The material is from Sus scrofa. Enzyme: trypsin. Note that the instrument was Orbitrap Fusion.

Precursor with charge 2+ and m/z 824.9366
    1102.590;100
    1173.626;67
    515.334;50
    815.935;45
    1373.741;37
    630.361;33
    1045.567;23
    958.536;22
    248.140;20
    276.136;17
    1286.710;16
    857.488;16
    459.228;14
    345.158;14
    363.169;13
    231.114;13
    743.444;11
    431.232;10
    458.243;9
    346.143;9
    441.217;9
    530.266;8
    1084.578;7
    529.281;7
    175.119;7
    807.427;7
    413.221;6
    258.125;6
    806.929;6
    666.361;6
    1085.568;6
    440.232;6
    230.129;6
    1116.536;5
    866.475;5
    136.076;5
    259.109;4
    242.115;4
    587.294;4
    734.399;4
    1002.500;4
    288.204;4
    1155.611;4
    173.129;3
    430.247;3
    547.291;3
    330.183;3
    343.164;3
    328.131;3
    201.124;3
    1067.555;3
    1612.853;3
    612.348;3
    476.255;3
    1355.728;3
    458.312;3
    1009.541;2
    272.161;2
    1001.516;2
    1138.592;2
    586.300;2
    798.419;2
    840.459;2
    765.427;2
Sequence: QFSLAGSTNLN(+0.98)GGLLR
Certainty: 0.99
Chemical formula: C71H117N21O24
Monoisotopic mass: 1647.8580 Da
Explained intensity: 84%
Cleavages seen: 13 of 15
Order taken from the database: Q1-F2, G13-L14
What each peak is: SL-28 internal (173.129); y1 (175.119); SL internal (201.124); a2 (248.140); b2-18 (258.125); b2-17 (259.109); SLA internal (272.161); b2 (276.136); y2 (288.204); NLN(+0.98) internal (343.164); b3-18 (345.158); b3-17 (346.143); b3 (363.169); b4-18 (458.243); y4 (458.312); b4-17 (459.228); b4 (476.255); y5 (515.334); b5-18 (529.281); b5-17 (530.266); b5 (547.291); b6-18 (586.300); y6 (630.361); y7 (743.444); precursor-18(2+) (815.935); y8-17 (840.459); y8 (857.488); y9 (958.536); b10-18 (1001.516); b10-17 (1002.500); y10 (1045.567); y11-18 (1084.578); y11-17 (1085.568); y11 (1102.590); b11-18 (1116.536); y12-18 (1155.611); y12 (1173.626); y13 (1286.710); y14-18 (1355.728); y14 (1373.741)